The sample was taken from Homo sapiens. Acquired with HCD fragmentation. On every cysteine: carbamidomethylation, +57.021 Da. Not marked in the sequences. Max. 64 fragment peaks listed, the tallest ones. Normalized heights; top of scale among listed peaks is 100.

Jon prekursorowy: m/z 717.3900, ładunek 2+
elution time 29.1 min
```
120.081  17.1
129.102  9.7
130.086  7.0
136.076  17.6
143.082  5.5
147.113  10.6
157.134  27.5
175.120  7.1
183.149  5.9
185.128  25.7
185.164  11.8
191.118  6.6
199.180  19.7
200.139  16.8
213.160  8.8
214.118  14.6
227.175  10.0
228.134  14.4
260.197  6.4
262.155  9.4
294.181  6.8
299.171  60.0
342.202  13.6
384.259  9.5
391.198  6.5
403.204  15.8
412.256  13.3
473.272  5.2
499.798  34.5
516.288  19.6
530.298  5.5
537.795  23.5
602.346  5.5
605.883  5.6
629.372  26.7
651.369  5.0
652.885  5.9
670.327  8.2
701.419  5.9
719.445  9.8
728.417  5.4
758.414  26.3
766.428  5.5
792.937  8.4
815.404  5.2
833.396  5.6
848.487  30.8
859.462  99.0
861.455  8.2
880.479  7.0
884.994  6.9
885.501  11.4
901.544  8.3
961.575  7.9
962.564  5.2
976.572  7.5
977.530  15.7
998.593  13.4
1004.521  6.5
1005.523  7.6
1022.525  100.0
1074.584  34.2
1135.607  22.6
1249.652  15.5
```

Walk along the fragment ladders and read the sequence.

The precursor ion (m/z 717.3900, charge 2+) has a neutral mass of 1432.765 Da.

y series | from C-terminus | start H2O + H+ (19.018):
y1 175.120: +156.102 = R
y3 403.204: +228.084 = perhaps M + P, or N + N (order unknown)
y4 516.288: +113.084 = L/I
y5 629.372: +113.084 = L/I
y6 758.414: +129.042 = E
y7 859.462: +101.048 = T
y8 1022.525: +163.063 = Y
y9 1135.607: +113.082 = L/I
y10 1249.652: +114.045 = N
MH+ minus the last y ion: 184.12 = perhaps A + L/I (order unknown)

b-ion series, N-terminus onward, starting at 1.007 (a proton):
b2 185.128: +184.121 = perhaps A + L/I (order unknown)
b3 299.171: +114.043 = N
b4 412.256: +113.085 = L/I

Reading, N- to C-terminus: [184.121]NLYTELL[228.084]R (unresolved stretches are given as masses). Mass does not tell L from I, so L stands for either.

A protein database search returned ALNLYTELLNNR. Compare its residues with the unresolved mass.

184.121 Da is AL, whose residues add up to 184.121.
228.084 Da is NN, whose residues add up to 228.086.
Whole peptide: calculated 1432.767 Da, measured 1432.765.

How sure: almost certain, 99%
Matched peaks:
m/z 175.12: y1
m/z 403.20: y3
m/z 516.29: y4
m/z 629.37: y5
m/z 758.41: y6
m/z 859.46: y7
m/z 1022.53: y8
m/z 1135.61: y9
m/z 1249.65: y10
m/z 185.13: b2
m/z 299.17: b3
m/z 412.26: b4
m/z 1004.52: y8-H2O
m/z 157.13: a2
m/z 384.26: a4
m/z 199.18: int(LL-CO)
m/z 200.14: int(LN-CO)
m/z 227.18: int(LL)
m/z 228.13: int(LN)
m/z 391.20: int(NLY)
m/z 136.08: imm Y
m/z 1005.52: y8-H2O isotope